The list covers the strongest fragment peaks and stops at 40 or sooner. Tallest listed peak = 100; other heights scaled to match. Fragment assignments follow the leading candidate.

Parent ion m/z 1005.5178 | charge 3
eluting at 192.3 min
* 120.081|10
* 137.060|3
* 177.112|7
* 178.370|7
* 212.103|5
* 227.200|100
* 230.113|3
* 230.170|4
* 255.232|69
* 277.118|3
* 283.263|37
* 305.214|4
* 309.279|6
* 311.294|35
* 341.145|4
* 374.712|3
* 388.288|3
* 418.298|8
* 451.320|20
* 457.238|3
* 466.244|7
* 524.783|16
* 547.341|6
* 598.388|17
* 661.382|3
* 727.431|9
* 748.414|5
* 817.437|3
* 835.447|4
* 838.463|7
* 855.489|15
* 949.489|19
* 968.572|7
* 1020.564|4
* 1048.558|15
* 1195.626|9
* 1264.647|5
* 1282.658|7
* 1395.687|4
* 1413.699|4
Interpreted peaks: y1 = 451.320, b7 = 949.489, y2 = 598.388, b8 = 1048.558, y4 = 855.489, F immonium = 120.081, y3 = 727.431, b9 = 1195.626, b1 = 418.298, b10 = 1282.658, y4-17 = 838.463, y5 = 968.572, b2 = 547.341, b10-18 = 1264.647, b5 = 748.414, b6 = 835.447, a8 = 1020.564, whole tag = 305.214, b11-18 = 1395.687, b11 = 1413.699, b6-18 = 817.437, b4 = 661.382
Sequences that fit: {"(tmtpro)-IEGGSSNVFSMFEQTQIQEFK(tmtpro)": "99%"}
PTMs: a TMTpro tag on the N-terminus and a TMTpro tag on K21; Calculated monoisotopic mass: 3013.5352 Da; Mass error: -1.2 ppm; Measured neutral mass: 3013.532 Da; Order taken from the database: F12-Q16

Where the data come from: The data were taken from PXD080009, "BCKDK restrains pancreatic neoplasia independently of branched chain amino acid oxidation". organism=Mus musculus. Conditions of this sample: material: pancreas tissue; extract: phosphopeptide enrichment (Fe-NTA). Proteins were subjected to digestion with trypsin. Spectra were acquired by HCD fragmentation; the instrument was Orbitrap Fusion Lumos.